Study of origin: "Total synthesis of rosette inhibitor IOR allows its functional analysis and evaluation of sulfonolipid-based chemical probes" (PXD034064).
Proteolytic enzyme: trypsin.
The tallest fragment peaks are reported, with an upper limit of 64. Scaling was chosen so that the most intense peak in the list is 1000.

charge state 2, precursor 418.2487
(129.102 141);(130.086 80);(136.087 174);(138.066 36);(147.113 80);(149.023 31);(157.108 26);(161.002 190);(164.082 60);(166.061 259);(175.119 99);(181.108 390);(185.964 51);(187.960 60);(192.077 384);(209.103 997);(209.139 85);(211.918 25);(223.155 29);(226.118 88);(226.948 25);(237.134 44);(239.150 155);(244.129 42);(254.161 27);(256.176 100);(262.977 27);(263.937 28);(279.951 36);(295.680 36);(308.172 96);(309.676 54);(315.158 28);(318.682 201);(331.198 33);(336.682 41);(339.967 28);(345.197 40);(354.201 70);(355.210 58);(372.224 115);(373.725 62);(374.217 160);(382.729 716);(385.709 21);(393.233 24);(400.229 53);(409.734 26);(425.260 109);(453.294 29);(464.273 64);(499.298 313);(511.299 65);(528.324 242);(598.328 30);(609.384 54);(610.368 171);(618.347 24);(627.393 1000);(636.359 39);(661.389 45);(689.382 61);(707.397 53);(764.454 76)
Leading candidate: AHVRPQK (high, 99%)
Mods: none
Chemical formula: C36H62N14O9
Theoretical neutral mass: 834.4824 Da
From protein: Nicotinate phosphoribosyltransferase (PTSG_10034, F2UPB4)
Position in protein: 468-474
Protein's organism: Salpingoeca rosetta
Order not fixed by the main ion series: P5-Q6
Annotation:
- 147.113: y1
- 372.224: y3
- 528.324: y4
- 627.393: y5
- 764.454: y6
- 382.729: y6²⁺
- 209.103: b2
- 308.172: b3
- 464.273: b4
- 689.382: b6
- 345.197: b6²⁺
- 129.102: y1-H2O
- 130.086: y1-NH3
- 511.299: y4-NH3
- 610.368: y5-NH3
- 374.217: y6-NH3²⁺
- 336.682: b6-NH3²⁺
- 181.108: a2
- 661.389: a6
- 409.734: prec-NH3²⁺
- 209.139: internal-HV-CO
- 226.118: internal-PQ
- 237.134: internal-HV
- 254.161: internal-RP
- 256.176: internal-VR
- 393.233: internal-HVR